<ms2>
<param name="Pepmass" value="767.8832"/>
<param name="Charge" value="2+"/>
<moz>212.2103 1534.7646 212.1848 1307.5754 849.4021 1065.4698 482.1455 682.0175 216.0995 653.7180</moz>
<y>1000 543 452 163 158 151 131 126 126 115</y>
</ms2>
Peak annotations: 849.4021 -> y(8) | 1065.4698 -> y(10) | 1307.5754 -> y(12) | 1534.7646 -> p
Possible sequences:
  KVELSESEEDKGGK (low)

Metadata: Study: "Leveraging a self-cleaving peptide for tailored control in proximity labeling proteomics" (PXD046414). The sample was taken from Homo sapiens. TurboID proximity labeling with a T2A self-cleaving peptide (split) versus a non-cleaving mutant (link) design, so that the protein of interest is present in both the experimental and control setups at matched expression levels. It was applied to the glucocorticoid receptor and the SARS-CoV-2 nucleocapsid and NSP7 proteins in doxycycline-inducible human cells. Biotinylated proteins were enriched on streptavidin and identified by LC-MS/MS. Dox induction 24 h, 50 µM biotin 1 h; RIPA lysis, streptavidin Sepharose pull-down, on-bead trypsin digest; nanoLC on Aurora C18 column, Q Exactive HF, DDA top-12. Conditions of this sample: material: cells; extract: streptavidin pull-down of biotinylated proteins. The peptides come from proteins digested with trypsin. These spectra were measured on Q Exactive HF. Fragment peaks have been charge-reduced to 1+ wherever their charge could be determined.